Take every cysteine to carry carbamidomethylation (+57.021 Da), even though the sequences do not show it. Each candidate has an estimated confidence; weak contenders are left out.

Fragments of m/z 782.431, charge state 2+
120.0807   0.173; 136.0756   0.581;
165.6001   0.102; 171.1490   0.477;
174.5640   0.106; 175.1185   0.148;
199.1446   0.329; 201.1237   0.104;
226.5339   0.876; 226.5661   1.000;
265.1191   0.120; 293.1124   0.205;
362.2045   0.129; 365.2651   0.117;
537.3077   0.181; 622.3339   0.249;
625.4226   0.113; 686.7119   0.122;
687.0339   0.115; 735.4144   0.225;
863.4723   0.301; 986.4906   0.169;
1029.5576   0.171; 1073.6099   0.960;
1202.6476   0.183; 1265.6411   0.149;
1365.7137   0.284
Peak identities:
ion	m/z
y1+	175.1185
y5+	622.3339
y6+	735.4144
y7+	863.4723
y9+	1073.6099
y9++	537.3077
y10+	1202.6476
y11+	1365.7137
b2+	199.1446
b3+	362.2045
a2+	171.1490
int YE-CO	265.1191
int YE	293.1124
F immonium	120.0807
Y immonium	136.0756
Sequence: VVYEPLQLTQAFR
Reliability: very strong
Molecular formula: C73H114N18O20
Calculated mass: 1562.8457 Da
Bonds covered: 7 of 12
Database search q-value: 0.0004
Neutral mass: 1562.847 Da
Order not fixed by the main ion series: P5-L6, T9-F12

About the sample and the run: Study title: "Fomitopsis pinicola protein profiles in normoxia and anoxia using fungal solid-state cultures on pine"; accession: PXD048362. The sample under study is from Fomitopsis pinicola. Proteolytic enzyme: trypsin. MS instrument: Orbitrap Exploris 480.